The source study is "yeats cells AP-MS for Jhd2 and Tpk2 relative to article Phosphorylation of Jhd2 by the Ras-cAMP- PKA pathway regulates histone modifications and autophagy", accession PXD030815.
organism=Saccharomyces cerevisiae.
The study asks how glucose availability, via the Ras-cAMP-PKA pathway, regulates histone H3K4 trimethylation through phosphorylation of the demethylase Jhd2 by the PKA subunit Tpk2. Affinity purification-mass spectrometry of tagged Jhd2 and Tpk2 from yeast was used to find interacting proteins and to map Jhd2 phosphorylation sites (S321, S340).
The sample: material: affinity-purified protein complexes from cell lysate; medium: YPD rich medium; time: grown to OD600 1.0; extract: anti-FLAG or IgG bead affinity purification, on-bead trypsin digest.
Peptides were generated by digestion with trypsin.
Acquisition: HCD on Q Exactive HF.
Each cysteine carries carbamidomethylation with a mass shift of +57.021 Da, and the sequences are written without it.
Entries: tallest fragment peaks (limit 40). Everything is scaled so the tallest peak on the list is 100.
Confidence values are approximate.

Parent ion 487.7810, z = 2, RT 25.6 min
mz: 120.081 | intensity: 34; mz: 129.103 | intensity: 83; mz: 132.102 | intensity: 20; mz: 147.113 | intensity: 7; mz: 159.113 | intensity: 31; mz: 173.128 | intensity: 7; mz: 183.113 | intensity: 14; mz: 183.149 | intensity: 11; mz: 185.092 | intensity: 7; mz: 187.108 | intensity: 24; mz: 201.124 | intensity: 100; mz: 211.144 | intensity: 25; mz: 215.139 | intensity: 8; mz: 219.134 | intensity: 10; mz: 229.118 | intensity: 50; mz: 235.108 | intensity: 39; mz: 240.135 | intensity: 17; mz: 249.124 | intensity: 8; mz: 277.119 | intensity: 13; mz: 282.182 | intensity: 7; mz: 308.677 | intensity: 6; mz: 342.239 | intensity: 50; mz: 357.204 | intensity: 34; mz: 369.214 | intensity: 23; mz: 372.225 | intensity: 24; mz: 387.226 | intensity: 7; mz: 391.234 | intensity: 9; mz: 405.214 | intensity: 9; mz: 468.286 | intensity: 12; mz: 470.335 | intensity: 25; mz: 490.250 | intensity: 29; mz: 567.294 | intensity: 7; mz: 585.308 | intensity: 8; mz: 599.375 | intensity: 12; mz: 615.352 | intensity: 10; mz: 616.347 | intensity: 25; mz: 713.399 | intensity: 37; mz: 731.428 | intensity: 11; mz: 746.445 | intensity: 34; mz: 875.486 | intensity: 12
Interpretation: VEFEKPLL
Chance of being right: 0.99
Alternative assignments: none in contention
PTMs: none; Molecular formula: C47H75N9O13; Monoisotopic mass: 973.5484 Da; Explained intensity: 40%; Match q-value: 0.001; Protein: Heat shock protein 60, mitochondrial (HSP60, P19882); Position in protein: 234-241; Species: Saccharomyces cerevisiae; Cleavage: one end was not made by the enzyme
Assigned peaks: 132.102 (y1); 342.239 (y3); 470.335 (y4); 599.375 (y5); 746.445 (y6); 875.486 (y7); 229.118 (b2); 201.124 (a2); 405.214 (internal-FEK); 468.286 (internal-EKPL); 120.081 (immonium F)